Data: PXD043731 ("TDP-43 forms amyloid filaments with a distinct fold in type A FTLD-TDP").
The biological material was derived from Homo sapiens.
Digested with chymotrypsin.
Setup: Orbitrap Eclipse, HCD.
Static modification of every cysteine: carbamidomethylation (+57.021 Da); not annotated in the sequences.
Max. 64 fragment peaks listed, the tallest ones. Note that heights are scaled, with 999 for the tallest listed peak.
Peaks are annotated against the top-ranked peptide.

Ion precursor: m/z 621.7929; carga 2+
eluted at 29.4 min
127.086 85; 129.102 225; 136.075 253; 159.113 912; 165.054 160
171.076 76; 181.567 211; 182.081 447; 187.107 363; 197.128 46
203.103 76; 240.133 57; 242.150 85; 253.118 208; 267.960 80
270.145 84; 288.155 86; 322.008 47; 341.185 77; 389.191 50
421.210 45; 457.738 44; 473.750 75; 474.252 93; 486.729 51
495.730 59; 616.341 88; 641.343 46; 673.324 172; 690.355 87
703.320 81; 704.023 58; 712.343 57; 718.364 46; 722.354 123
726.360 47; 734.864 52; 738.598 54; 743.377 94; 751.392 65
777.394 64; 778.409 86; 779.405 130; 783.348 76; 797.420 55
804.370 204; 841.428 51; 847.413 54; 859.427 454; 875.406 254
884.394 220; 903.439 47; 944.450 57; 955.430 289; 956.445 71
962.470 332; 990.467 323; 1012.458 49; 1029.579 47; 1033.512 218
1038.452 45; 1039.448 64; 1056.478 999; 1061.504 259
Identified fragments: 182.081 (y1 +Y) | 253.118 (y2 +A) | 783.348 (y6) | 884.394 (y7 +T) | 955.430 (y8 +A) | 1056.478 (y9 +T) | 187.107 (b2 +SV) | 288.155 (b3 +T) | 616.341 (b6 +ATR) | 859.427 (b8 +EN) | 990.467 (b9 +M) | 1061.504 (b10 +A) | 1039.448 (y9-NH3) | 270.145 (b3-H2O) | 341.185 (b4-H2O) | 421.210 (b8-H2O++) | 486.729 (b9-H2O++) | 159.113 (a2) | 962.470 (a9) | 1033.512 (a10) | 136.075 (imm. Y)
Suggested sequence: SVTATRENMAY
Confidence: 0.99
Lower-ranked matches: n/a
Mods: none; Elemental formula: C51H83N15O19S; Matched intensity: 61%; Bond coverage: 8 of 10; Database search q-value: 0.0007; Taxon: Homo sapiens